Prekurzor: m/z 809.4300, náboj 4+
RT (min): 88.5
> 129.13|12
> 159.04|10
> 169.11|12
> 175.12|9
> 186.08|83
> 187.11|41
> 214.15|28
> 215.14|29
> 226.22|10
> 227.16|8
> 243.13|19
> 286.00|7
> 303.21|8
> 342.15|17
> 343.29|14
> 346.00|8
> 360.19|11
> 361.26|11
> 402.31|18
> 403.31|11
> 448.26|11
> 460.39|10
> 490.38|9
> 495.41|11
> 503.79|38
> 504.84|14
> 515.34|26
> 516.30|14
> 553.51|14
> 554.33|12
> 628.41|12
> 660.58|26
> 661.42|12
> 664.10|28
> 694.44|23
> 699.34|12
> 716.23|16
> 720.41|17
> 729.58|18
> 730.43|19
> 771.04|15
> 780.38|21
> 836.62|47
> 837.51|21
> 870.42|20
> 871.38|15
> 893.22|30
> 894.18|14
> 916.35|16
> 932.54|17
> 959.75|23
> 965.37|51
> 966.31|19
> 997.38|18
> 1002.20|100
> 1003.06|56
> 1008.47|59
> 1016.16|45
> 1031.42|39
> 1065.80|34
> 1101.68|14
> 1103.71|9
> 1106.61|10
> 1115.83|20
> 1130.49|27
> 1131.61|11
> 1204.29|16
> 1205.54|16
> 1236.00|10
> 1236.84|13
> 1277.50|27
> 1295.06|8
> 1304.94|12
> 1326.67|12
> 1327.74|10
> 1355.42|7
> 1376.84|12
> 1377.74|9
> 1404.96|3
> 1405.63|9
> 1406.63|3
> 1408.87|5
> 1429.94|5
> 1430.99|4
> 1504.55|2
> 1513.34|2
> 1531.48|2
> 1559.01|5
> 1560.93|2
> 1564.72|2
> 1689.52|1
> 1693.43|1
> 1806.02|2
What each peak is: a2 = 186.08, y26^3 = 965.37, y15^2 = 836.62, y18^2 = 1016.16, b9^2 = 503.79, y19^2 = 1065.80, y16^2 = 893.22, b2 = 214.15, y12^2 = 664.10, y4 = 515.34, b12^2 = 660.58, y3 = 402.31, y6 = 729.58, b3 = 342.15, b22^2 = 1204.29, y14-H2O^2 = 771.04, y10 = 1101.68, b10^2 = 553.51, y12 = 1326.67, y5 = 628.41, y23^2 = 1304.94, y12 isotope = 1327.74, y22^2 = 1236.00, y1 = 175.12, y2 = 303.21, y24^2 = 1355.42, y2-NH3 = 286.00, y13 = 1429.94, y14 = 1559.01, y13 isotope = 1430.99, y28^2 = 1560.93, b16 = 1806.02
Possible peptides:
- NVQALTHNQVVDMLIECPKGSEVTLLVQR: 99%
Modified residues: none; Molecular formula: C139H236N40O44S2; Monoisotopic mass: 3233.6901 Da; Cleavages seen: 23 of 28; Species: Mus musculus; Neutral mass: 3233.691 Da; Order not shown by the fragments: A4-L5, N8-Q9, P18-K19, G20-E22

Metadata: Species: Mus musculus. Recorded for this sample: strain: Swiss; material: brain synaptic membrane fraction; time: postnatal day 15. Digest: trypsin. These are HCD spectra acquired on Orbitrap Fusion. Fragment m/z values are accurate only to about 0.5.